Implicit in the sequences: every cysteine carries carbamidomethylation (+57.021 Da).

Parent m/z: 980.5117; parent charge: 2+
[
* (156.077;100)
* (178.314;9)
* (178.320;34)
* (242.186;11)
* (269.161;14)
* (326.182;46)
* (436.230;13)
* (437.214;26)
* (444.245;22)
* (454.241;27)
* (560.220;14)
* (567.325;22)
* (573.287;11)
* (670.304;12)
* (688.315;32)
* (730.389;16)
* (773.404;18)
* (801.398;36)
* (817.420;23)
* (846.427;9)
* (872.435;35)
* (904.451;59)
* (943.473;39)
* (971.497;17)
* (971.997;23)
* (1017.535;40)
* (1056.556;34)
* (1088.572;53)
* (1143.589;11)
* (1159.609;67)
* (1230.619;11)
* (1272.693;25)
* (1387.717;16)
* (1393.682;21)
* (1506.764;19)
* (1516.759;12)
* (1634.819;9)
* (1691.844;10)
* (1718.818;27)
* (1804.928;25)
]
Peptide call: KLSDEDIAAISSYIQGLH - low or KLSDEDIAALSSYIQGLH - low
These differ only by I and L, which have the same mass.
Neutral mass: 1959.009 Da
Fragment assignments (top candidate):
[
* (156.077;100) (y1)
* (178.314;9) (n/a)
* (178.320;34) (n/a)
* (242.186;11) (b2)
* (269.161;14) (y2)
* (326.182;46) (y3)
* (436.230;13) (y4-H2O)
* (437.214;26) (y4-NH3)
* (444.245;22) (b4)
* (454.241;27) (y4)
* (560.220;14) (n/a)
* (567.325;22) (y5)
* (573.287;11) (b5)
* (670.304;12) (b6-H2O)
* (688.315;32) (b6)
* (730.389;16) (y6)
* (773.404;18) (a7)
* (801.398;36) (b7)
* (817.420;23) (y7)
* (846.427;9) (b16++)
* (872.435;35) (b8)
* (904.451;59) (y8)
* (943.473;39) (b9)
* (971.497;17) (parent-H2O++)
* (971.997;23) (parent-NH3++)
* (1017.535;40) (y9)
* (1056.556;34) (b10)
* (1088.572;53) (y10)
* (1143.589;11) (b11)
* (1159.609;67) (y11)
* (1230.619;11) (b12)
* (1272.693;25) (y12)
* (1387.717;16) (y13)
* (1393.682;21) (b13)
* (1506.764;19) (b14)
* (1516.759;12) (y14)
* (1634.819;9) (b15)
* (1691.844;10) (b16)
* (1718.818;27) (y16)
* (1804.928;25) (b17)
]

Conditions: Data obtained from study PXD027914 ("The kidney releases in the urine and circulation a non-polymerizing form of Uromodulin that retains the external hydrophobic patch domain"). Sample conditions: organism: Homo sapiens; method: Orbitrap Fusion Lumos, trypsin digest, EThcD. Digested with trypsin. Fragmentation technique: HCD.